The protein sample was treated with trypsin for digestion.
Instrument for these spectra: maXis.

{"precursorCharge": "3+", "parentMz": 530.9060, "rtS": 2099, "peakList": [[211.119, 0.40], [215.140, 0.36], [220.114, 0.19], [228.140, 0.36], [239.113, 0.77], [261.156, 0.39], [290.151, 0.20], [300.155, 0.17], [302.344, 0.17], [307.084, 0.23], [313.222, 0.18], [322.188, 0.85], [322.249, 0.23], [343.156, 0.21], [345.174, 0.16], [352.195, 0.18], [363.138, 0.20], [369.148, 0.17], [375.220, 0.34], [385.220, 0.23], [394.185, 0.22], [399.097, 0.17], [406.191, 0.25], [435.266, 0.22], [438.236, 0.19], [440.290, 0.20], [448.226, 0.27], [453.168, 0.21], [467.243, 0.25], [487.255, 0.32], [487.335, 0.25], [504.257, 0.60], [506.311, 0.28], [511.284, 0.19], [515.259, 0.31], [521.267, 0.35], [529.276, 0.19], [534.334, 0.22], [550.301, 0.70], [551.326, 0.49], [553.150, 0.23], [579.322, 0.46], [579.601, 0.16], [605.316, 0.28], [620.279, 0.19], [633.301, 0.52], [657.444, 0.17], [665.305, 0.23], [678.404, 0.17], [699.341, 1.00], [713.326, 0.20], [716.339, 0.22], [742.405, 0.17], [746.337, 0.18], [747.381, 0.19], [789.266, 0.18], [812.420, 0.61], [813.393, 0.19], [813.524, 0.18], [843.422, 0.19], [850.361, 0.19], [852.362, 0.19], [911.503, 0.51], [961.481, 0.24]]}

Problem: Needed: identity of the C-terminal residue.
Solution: That is arginine (R).

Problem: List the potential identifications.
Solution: ARFEEM(ox)NM(ox)DLFR
Chance of being right: 0.99
Next best: none

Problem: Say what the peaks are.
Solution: 211.119 -> b2-NH3; 322.188 -> y2; 375.220 -> b3; 406.191 -> y6 2+; 435.266 -> y3; 504.257 -> b4; 550.301 -> y4; 633.301 -> b5; 716.339 -> b6-CH4SO; 747.381 -> y6-CH4SO

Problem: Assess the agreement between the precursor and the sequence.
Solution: Using the theoretical m/z of 530.9062, one obtains an error of -0.3 ppm.

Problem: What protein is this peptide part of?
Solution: Heat shock 70 kDa protein 5 (HSP70-5, Q9S9N1), residues 305 to 316 (other genes whose proteins hold it: 2).